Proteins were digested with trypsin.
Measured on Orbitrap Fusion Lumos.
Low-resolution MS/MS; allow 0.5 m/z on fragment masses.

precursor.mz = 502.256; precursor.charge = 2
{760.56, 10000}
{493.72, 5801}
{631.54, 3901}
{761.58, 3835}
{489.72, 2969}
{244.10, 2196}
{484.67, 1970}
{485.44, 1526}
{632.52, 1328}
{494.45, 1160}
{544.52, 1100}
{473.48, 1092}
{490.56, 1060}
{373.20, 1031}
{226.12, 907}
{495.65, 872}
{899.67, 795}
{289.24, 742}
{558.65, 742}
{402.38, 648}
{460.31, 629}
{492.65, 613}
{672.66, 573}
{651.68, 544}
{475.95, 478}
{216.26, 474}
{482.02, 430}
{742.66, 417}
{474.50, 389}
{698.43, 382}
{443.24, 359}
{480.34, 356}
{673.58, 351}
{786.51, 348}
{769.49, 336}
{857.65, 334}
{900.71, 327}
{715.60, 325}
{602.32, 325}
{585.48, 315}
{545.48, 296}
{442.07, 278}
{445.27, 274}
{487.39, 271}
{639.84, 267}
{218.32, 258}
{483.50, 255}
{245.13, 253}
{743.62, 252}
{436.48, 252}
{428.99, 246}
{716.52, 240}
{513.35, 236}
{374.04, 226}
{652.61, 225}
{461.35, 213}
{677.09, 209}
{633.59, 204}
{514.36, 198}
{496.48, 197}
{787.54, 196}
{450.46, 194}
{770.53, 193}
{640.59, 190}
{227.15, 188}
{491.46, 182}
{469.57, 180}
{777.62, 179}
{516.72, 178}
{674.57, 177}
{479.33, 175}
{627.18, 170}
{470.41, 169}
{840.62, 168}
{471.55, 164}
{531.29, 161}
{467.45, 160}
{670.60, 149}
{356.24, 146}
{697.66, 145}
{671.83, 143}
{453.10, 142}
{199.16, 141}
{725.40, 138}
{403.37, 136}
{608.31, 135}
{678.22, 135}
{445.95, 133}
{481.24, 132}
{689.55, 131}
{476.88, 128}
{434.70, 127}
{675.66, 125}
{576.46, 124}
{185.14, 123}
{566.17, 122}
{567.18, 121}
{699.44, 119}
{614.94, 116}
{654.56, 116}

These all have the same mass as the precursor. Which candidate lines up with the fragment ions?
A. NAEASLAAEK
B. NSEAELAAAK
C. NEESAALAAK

NEESAALAAK, choice C. Compare the matched b and y ions: 5 for A, 11 for B and 16 for C.

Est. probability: 99%
What each peak is:
mz,ion
216.26,a2+
218.32,y2+
226.12,b2-H2O+
244.10,b2+
289.24,y3+
373.20,b3+
374.04,b3+ iso1
402.38,y4+
403.37,y4+ iso1
443.24,b4-NH3+
460.31,b4+
461.35,b4+ iso1
473.48,y5+
474.50,y5+ iso1
493.72,precursor-H2O++
513.35,b5-H2O+
544.52,y6+
545.48,y6+ iso1
602.32,b6+
631.54,y7+
632.52,y7+ iso1
698.43,b7-NH3+
699.44,b7-NH3+ iso1
715.60,b7+
760.56,y8+
761.58,y8+ iso1
769.49,b8-NH3+
770.53,b8-NH3+ iso1
786.51,b8+
787.54,b8+ iso1
857.65,b9+